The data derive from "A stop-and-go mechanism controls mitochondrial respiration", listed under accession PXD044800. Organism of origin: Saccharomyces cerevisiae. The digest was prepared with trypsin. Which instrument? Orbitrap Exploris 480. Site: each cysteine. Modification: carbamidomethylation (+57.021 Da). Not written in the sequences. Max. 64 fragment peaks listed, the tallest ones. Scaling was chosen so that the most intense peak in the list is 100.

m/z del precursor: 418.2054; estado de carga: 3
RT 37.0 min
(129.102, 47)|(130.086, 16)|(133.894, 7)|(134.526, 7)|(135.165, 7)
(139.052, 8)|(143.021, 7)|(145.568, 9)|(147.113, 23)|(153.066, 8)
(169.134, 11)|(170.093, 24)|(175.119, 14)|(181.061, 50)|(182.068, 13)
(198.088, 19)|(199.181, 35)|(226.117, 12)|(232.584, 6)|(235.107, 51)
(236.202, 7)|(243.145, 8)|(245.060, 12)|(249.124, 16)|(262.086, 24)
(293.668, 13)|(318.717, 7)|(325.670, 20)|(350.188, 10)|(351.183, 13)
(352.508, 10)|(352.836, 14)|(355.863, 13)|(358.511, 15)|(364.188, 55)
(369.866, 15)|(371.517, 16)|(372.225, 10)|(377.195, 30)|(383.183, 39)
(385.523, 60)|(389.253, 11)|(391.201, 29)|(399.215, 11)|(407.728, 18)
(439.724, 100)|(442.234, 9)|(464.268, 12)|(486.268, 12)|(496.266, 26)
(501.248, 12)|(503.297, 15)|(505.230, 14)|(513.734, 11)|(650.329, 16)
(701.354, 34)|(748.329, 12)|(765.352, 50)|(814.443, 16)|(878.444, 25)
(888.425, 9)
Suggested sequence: NM(+15.99)LLDM(+15.99)NNKK (99%)
Monoisotopic mass: 1251.5951 Da
From protein: Small ribosomal subunit protein uS3m (VAR1, P02381)
Order not shown by the fragments: N1-M2, N8-K9
Matched peaks: y7^2+ (439.724), y6 (765.352), y1-18 (129.102), y6^2+ (383.183), y8^2+ (496.266), y7 (878.444), b2 (262.086), y1 (147.113), y5^2+ (325.670), b2-64 (198.088), y7-64^2+ (407.728), y1-17 (130.086), y5 (650.329), y7-64 (814.443), y4 (503.297), y6-64^2+ (351.183), y5-64^2+ (293.668), y8-64^2+ (464.268), y6-17 (748.329), b2-17 (245.060), y4-17 (486.268), y3 (389.253), y3-17 (372.225)